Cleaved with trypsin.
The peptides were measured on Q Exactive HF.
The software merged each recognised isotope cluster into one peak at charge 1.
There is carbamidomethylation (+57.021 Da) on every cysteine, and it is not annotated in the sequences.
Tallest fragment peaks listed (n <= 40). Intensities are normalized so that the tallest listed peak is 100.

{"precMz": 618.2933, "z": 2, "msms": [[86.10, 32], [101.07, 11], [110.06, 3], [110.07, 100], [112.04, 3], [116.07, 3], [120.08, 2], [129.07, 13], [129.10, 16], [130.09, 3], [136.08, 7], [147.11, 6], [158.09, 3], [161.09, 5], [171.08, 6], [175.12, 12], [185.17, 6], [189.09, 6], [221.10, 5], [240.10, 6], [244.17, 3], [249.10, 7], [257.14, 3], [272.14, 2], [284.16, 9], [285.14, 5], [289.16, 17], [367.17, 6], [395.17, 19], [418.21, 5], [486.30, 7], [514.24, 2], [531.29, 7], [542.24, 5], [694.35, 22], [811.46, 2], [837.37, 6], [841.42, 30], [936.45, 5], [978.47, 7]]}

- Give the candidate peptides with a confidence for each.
  [+42.0106]-SQHFYIENR (0.99)

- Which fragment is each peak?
  86.10: L/I immonium
101.07: Q immonium
110.07: H immonium
120.08: F immonium
136.08: Y immonium
158.09: y1-NH3
175.12: y1
240.10: b2-H2O
257.14: y4-H2O^2+
272.14: y2-NH3
285.14: internal HF
289.16: y2
367.17: a3
395.17: b3
418.21: y3
514.24: a4
531.29: y4
542.24: b4
694.35: y5
841.42: y6
978.47: y7

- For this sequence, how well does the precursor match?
  -0.8 ppm, based on a calculated m/z of 618.2938.

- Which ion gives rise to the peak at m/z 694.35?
  The peak at m/z 694.35 belongs to y5, i.e. the last 5 residues (YIENR), charge 1+.

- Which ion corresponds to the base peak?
  m/z 110.07 is H immonium: the immonium ion of histidine.

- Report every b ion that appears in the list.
  b3 and b4.